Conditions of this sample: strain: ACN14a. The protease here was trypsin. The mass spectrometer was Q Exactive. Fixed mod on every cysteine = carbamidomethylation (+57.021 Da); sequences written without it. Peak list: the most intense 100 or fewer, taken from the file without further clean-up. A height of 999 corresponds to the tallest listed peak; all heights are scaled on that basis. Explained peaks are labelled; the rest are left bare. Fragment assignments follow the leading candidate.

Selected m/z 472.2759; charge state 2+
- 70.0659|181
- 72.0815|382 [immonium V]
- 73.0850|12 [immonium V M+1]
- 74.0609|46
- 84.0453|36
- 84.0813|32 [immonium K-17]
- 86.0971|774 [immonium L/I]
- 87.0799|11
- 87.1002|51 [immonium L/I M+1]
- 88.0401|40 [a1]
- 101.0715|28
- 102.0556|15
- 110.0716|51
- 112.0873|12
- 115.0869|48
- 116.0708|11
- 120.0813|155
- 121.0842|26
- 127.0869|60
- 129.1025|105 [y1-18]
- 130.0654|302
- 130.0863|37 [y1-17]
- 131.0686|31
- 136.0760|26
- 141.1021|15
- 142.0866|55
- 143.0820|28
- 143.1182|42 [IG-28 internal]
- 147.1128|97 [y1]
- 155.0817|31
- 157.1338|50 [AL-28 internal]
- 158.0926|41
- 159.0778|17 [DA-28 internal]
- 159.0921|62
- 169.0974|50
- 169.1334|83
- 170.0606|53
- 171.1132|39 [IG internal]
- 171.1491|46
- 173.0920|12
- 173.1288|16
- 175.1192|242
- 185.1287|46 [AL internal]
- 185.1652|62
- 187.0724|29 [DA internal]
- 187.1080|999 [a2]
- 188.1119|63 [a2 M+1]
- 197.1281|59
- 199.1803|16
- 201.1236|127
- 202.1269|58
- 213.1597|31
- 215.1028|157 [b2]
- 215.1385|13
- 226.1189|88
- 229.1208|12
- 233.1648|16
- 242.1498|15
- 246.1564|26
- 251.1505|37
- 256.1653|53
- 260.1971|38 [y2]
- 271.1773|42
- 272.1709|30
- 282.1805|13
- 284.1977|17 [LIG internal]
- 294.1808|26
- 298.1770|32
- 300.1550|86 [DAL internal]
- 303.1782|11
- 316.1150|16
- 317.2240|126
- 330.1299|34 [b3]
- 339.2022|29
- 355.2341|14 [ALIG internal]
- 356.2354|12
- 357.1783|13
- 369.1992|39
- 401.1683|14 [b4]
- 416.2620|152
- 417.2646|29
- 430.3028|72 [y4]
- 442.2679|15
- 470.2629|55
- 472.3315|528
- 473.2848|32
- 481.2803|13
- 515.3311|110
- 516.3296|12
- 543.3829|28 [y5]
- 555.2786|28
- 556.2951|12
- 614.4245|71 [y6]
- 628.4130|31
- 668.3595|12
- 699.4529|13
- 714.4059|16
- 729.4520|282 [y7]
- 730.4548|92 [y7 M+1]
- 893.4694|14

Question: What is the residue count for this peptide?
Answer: The peptide is 9 residues long.

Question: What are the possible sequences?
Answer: {"DVDALIGLK": "confident"}

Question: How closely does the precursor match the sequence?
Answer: Using the theoretical m/z of 472.2766, one obtains an error of -1.4 ppm.

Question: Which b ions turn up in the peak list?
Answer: b2, b3 and b4.